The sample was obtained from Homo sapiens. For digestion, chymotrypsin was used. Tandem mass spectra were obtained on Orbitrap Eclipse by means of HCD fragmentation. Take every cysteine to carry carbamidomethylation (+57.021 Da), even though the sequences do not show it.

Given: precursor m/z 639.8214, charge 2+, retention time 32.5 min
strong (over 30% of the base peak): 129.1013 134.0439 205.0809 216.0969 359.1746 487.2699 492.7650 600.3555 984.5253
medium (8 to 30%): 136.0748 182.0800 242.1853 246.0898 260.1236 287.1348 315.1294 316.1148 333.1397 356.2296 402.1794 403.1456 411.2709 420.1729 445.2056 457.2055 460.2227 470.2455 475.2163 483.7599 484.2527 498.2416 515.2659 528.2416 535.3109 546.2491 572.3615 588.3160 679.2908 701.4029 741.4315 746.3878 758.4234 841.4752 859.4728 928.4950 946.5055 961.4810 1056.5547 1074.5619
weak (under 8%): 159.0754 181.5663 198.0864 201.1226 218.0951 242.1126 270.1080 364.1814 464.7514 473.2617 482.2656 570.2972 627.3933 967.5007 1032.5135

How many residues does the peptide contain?
Peptide length = 12 residues.

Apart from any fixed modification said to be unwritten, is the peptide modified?
No, nothing to report.

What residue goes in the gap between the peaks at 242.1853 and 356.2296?
Taking the difference yields 114.0443, in agreement with asparagine (N), residue mass 114.0429.

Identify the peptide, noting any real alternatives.
IKNMITGTSQAD
Confidence: 99%

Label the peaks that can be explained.
y_1 (134.04) | y_2 (205.08) | y_3 (333.14) | y_4 (420.17) | y_7 (679.29) | b_2 (242.19) | b_3 (356.23) | b_4 (487.27) | b_5 (600.36) | b_6 (701.40) | b_7 (758.42) | b_8 (859.47) | b_9 (946.51) | b_10 (1074.56) | y_3-H2O (315.13) | y_3-NH3 (316.11) | y_4-NH3 (403.15) | b_4-NH3 (470.25) | b_9-H2O (928.50) | b_9-H2O(2+) (464.75) | b_10-H2O (1056.55) | a_5 (572.36) | int(TGT-H2O) (242.11) | int(TGT) (260.12) | int(SQA) (287.13) | int(NMI) (359.17) | int(NMIT) (460.22)